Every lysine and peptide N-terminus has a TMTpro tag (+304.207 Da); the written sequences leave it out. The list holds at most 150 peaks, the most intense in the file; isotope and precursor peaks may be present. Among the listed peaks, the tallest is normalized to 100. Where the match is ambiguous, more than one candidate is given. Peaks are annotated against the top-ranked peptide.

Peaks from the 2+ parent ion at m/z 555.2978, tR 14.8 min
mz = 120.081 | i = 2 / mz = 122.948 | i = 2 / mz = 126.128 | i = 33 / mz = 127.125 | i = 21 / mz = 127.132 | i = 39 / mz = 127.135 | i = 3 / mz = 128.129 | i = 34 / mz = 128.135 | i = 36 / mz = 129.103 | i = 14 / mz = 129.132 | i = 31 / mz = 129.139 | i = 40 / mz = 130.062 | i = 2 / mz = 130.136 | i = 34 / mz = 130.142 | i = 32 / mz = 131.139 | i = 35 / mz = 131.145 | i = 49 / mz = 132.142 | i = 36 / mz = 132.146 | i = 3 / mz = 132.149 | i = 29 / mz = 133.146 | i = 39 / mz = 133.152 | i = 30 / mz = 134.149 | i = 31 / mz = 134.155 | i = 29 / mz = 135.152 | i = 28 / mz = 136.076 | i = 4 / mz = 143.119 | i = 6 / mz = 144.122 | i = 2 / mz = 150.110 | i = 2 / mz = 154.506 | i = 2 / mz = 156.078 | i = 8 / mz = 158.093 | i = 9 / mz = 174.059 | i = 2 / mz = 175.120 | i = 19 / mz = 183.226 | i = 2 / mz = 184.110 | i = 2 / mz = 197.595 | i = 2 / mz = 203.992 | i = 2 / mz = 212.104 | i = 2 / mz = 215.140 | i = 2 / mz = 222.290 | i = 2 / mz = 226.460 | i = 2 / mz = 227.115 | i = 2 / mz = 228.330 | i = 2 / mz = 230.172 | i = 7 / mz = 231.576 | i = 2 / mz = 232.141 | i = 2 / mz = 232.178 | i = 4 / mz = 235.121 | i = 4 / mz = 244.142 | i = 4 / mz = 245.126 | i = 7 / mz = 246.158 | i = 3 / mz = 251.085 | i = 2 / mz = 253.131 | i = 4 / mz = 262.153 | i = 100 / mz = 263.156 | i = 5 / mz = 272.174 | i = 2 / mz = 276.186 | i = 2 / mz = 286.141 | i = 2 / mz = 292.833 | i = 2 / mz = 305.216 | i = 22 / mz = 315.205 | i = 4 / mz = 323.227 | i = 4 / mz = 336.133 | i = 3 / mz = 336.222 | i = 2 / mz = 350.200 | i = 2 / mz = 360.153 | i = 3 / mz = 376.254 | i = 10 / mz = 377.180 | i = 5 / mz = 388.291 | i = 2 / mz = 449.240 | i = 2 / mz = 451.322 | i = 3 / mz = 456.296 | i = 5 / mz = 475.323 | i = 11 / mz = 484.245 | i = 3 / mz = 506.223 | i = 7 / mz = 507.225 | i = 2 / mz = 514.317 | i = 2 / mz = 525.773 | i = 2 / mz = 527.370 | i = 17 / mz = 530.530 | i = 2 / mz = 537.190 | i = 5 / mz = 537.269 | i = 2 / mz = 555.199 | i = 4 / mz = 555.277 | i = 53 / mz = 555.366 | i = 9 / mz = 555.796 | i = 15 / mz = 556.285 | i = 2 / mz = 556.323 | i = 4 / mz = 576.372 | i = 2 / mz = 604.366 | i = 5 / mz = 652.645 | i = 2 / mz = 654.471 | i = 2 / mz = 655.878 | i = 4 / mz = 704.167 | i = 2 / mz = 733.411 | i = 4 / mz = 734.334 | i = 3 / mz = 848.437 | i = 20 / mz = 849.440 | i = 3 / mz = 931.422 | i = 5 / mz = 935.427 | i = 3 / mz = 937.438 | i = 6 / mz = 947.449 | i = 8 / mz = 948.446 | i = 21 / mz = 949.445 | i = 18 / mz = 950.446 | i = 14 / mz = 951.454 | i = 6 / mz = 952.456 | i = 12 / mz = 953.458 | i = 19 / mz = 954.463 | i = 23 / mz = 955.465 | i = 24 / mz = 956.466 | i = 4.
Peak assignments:
mz,ion
175.120,y1
262.153,y2
377.180,y3
506.223,y4
734.334,y6
376.254,b1
475.323,b2
604.366,b3
733.411,b4
848.437,b5
158.093,y1-NH3
244.142,y2-H2O
245.126,y2-NH3
360.153,y3-NH3
576.372,a3
305.216,intact tag
126.128,reporter ion
127.125,reporter ion
127.132,reporter ion
127.135,reporter ion
128.129,reporter ion
128.135,reporter ion
129.132,reporter ion
129.139,reporter ion
130.136,reporter ion
130.142,reporter ion
131.139,reporter ion
131.145,reporter ion
132.142,reporter ion
132.146,reporter ion
132.149,reporter ion
133.146,reporter ion
133.152,reporter ion
134.149,reporter ion
134.155,reporter ion
135.152,reporter ion
263.156,y2 13C
507.225,y4 13C
849.440,b5 13C
ID: AVEEDSR
Probability correct: 0.98
Modifications: only the fixed ones
Formula: C39[13C]7H77N11[15N]2O18
Monoisotopic mass: 1108.5685 Da
Matched intensity: 67%
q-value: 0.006
Organism: Mus musculus
Residues the ladder does not order: none

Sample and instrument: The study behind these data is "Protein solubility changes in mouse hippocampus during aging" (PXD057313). Sample: Mus musculus. Sample conditions: run type: fraction series; material: hippocampus; fraction: 13. Cleavage enzyme: trypsin. The instrument was Orbitrap Exploris 480, and the fragmentation method was HCD.